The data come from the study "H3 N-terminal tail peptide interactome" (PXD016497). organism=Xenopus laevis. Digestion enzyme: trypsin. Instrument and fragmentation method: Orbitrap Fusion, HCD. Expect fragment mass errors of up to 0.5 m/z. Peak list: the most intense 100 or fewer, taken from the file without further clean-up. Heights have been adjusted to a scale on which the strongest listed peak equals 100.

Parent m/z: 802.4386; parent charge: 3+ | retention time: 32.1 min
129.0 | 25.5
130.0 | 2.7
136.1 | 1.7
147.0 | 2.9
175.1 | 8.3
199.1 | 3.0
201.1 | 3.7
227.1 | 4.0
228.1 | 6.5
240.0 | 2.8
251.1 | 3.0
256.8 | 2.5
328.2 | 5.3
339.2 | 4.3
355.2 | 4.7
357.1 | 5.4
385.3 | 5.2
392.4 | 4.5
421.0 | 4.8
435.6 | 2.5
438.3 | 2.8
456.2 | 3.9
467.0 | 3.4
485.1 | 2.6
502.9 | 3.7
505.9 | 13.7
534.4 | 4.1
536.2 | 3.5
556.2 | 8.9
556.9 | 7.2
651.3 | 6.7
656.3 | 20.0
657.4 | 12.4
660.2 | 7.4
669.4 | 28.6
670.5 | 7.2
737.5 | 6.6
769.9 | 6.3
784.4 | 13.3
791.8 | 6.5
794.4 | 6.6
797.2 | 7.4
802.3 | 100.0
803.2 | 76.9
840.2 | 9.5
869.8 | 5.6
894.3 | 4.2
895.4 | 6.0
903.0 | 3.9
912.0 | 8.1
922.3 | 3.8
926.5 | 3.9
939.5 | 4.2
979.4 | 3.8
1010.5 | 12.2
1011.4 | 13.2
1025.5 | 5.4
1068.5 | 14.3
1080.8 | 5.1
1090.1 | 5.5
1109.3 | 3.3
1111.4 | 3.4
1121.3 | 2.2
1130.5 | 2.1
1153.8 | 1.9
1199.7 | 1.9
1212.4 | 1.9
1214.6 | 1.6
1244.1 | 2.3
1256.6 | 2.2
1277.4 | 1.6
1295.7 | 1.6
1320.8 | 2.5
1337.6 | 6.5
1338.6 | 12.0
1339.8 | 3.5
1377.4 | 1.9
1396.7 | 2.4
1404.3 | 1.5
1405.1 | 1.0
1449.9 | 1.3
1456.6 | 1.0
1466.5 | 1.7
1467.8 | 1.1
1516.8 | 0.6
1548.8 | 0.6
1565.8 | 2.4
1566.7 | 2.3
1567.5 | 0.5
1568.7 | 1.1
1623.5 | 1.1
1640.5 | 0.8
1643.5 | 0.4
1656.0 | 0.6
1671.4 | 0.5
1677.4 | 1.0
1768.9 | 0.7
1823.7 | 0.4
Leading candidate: VKEVQQQVEPETPEKPLTAVR (confidence 0.99)
Elemental formula: C105H177N29O35; Precursor mass error: -0.9 ppm; Explained intensity: 31%; Bonds covered: 12 of 20; Precursor neutral mass: 2404.294 Da; Order not shown by the fragments: P10-E11, P13-E14, P16-V20
Fragment ions: 669.4 = y12^2 | 656.3 = y6 | 1068.5 = b9 | 505.9 = y9^2 | 784.4 = y7 | 1010.5 = y9 | 840.2 = b7 | 556.2 = y10^2 | 175.1 = y1 | 660.2 = y12-18^2 | 228.1 = b2 | 1337.6 = y12 | 895.4 = y8-18 | 1025.5 = y18^2 | 357.1 = b3 | 328.2 = y3-17 | 421.0 = b7^2 | 339.2 = b3-18 | 939.5 = b8 | 456.2 = b4 | 922.3 = b8-17 | 438.3 = b4-18 | 1565.8 = y14 | 1566.7 = y14+i | 1153.8 = y20^2